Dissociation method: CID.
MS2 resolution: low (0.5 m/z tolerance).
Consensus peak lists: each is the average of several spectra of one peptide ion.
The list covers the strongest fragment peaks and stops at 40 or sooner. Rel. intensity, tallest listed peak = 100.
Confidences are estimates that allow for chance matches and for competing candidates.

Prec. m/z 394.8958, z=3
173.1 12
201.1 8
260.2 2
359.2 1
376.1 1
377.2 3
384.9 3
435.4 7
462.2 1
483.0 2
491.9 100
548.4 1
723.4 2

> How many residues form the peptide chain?
It contains 10 residues.

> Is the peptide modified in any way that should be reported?
No, none.

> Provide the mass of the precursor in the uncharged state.
1181.666 Da, where the mass equals 3 times (m/z − 1.00728).

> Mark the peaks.
y2+ = 260.2, y6++ = 384.9, y7++ = 435.4, y8++ = 491.9, b2+ = 201.1, a2+ = 173.1

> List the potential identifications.
SLITHLEEIK (confidence 99%)

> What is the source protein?
DNA-directed RNA polymerase II subunit RPB11 (rpb11, P87123), residues 92 to 101.

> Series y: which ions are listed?
y2, y6, y7 and y8.

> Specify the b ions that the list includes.
b2.